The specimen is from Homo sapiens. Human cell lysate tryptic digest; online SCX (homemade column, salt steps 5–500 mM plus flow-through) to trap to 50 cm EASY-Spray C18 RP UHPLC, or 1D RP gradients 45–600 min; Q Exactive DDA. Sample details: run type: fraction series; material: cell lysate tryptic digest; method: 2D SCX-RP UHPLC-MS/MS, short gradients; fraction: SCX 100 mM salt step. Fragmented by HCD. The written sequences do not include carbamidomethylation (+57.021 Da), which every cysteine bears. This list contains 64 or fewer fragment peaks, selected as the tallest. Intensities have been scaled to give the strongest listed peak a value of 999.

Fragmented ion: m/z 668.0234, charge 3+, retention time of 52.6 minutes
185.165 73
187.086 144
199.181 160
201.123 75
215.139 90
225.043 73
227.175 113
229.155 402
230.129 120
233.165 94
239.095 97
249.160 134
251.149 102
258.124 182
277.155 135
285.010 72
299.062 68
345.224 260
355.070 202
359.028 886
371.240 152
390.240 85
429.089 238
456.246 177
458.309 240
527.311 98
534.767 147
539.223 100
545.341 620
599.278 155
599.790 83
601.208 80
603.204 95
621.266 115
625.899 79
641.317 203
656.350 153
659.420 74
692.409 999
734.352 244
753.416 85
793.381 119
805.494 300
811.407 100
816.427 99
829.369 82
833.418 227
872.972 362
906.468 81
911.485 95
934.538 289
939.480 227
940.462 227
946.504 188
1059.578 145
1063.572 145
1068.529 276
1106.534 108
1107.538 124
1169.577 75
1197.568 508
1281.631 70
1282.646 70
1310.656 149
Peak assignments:
y3+ +GLR	345.22
y4+ +I	458.31
y5+ +S	545.34
y6+ +F	692.41
y7+ +L	805.49
y8+ +E	934.54
y9+ +E	1063.57
y13++	816.43
y14++ +I	872.97
b2+ +AW	258.12
b4+ +IR	527.31
b5+ +E	656.35
b7+ +PW	939.48
b8+ +E	1068.53
b8++	534.77
b9+ +E	1197.57
b10+ +L	1310.66
a2+	230.13
a7+	911.49
a9+	1169.58
internal SI	201.12
Peptide call: AWIREPWEELFSIGLR
Confidence: secure, 99%
Modifications: none
Chemical formula: C95H140N24O24
Theoretical neutral mass: 2001.0472 Da
Mass error: +0.6 ppm
Cleavages seen: 11 of 15
Protein: Serine/threonine-protein kinase 11-interacting protein (STK11IP, Q8N1F8)
Species: Homo sapiens
Residues the ladder does not order: A1-W2, P6-W7, G14-R16